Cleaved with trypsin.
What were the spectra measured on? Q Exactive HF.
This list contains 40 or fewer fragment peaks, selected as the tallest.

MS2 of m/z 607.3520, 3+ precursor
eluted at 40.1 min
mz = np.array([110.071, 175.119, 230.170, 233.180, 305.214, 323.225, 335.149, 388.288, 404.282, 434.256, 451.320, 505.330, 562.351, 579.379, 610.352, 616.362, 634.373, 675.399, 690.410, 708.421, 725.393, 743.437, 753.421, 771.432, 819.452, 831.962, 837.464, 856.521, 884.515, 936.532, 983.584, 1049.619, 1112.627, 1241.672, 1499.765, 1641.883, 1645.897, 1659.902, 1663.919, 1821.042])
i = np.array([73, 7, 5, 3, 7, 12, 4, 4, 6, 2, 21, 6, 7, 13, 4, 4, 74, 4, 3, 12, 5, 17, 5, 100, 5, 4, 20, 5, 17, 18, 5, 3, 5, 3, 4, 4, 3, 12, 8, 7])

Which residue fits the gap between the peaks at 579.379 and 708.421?
gap=129.042; residue=glutamate (E); residue mass=129.043

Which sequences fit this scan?
[TMTpro]-VTEHIVEEQK[TMTpro] [0.99]

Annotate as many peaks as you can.
110.071  Imm-H
305.214  cleaved tag
404.282  b1
451.320  y1
505.330  b2
562.351  y2-NH3
579.379  y2
616.362  b3-H2O
634.373  b3
690.410  y3-H2O
708.421  y3
743.437  a4
753.421  b4-H2O
771.432  b4
819.452  y4-H2O
837.464  y4
856.521  a5
884.515  b5
936.532  y5
983.584  b6
1049.619  y6
1112.627  b7
1241.672  b8

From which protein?
E3 ubiquitin-protein ligase TTC3 (Ttc3, D3ZSP7), residues 1888 to 1897.

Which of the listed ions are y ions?
y1, y2, y3, y4, y5 and y6.

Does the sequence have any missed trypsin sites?
There are none.

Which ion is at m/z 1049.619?
m/z 1049.619 represents y6, namely the last 6 residues (IVEEQK), charge 1+.